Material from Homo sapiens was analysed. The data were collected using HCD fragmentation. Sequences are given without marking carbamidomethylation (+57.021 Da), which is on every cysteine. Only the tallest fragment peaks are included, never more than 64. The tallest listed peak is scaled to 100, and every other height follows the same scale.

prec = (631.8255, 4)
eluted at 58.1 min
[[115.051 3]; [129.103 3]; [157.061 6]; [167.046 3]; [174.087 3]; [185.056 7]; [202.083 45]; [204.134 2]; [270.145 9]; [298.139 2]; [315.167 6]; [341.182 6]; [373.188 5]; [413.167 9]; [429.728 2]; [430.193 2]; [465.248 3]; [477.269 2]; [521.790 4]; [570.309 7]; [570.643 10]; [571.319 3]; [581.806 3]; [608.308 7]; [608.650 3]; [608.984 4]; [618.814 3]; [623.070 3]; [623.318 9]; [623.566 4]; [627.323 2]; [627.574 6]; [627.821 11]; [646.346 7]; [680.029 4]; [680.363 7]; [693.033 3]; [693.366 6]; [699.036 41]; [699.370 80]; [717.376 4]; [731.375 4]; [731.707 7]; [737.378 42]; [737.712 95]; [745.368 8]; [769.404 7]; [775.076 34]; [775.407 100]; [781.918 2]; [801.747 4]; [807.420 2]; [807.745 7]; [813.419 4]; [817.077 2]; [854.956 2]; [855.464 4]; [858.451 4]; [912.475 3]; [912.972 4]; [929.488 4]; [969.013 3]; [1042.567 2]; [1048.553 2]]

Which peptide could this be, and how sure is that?
SNLDGTLDFKEYVIALHMTTAGK (prob. 0.99)

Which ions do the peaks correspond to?
129.103 → y1-H2O
174.087 → a2
185.056 → b2-NH3
202.083 → b2
204.134 → y2
298.139 → b3-NH3
315.167 → b3
373.188 → y7²⁺
413.167 → b4-NH3
429.728 → y8²⁺
430.193 → b4
465.248 → y9²⁺
477.269 → y5
521.790 → y10²⁺
570.309 → y15³⁺
570.643 → y15³⁺ 13C
571.319 → y11²⁺
608.308 → y6
608.650 → y16³⁺
608.984 → y16³⁺ 13C
627.323 → prec-H2O⁴⁺
627.574 → prec-NH3⁴⁺
627.821 → prec-NH3⁴⁺ 13C
646.346 → y17³⁺
680.029 → y18³⁺
680.363 → y18³⁺ 13C
699.036 → y19³⁺
699.370 → y19³⁺ 13C
717.376 → y13²⁺
737.378 → y20³⁺
737.712 → y20³⁺ 13C
745.368 → y7
775.076 → y21³⁺
854.956 → y15²⁺
855.464 → y15²⁺ 13C
858.451 → y8
912.475 → y16²⁺
912.972 → y16²⁺ 13C
929.488 → y9
969.013 → y17²⁺
1042.567 → y10

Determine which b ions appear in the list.
b2, b3 and b4.

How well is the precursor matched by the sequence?
Referenced to the computed m/z of 631.8243, the error is +2.0 ppm.